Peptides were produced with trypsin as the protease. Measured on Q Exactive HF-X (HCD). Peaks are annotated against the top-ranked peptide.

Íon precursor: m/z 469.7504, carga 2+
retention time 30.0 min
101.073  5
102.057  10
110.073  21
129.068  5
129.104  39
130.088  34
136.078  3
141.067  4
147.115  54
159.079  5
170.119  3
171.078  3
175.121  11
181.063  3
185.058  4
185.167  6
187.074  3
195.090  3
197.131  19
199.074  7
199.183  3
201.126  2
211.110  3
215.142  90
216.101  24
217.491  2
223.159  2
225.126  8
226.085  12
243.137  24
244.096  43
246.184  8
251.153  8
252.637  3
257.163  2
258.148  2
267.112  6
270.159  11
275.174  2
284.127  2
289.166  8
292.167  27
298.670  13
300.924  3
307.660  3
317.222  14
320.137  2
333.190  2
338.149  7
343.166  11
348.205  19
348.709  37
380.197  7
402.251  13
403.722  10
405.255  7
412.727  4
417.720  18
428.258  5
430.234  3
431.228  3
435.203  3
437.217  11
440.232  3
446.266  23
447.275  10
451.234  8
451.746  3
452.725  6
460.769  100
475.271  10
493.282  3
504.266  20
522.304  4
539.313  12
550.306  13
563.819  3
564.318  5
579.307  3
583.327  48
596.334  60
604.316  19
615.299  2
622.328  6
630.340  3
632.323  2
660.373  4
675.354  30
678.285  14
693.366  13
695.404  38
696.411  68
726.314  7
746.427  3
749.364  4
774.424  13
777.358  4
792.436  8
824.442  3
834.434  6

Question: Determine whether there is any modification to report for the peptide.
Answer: No, none.

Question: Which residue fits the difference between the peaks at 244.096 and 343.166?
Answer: The step is 99.070; valine (V) has residue mass 99.068 and matches it.

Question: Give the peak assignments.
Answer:
102.057,Imm-E
110.073,Imm-H
175.121,y1
216.101,a2
226.085,b2-H2O
244.096,b2
270.159,y4++
289.166,y2
298.670,y5++
343.166,b3
348.205,y6++
402.251,y3
403.722,y7-H2O++
412.727,y7++
539.313,y4
579.307,y5-NH3
596.334,y5
632.323,b6-H2O
695.404,y6
824.442,y7

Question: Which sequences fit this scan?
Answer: NEVGHINR
Confidence: very strong, 99%

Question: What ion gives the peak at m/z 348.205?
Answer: m/z 348.205 is identified as y6++, representing the last 6 residues (VGHINR), charge 2+.

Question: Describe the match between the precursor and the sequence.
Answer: The m/z should be 469.7438 in theory, so the error is +14.1 ppm.

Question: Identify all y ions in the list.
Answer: y1, y2, y3, y4, y5, y6 and y7.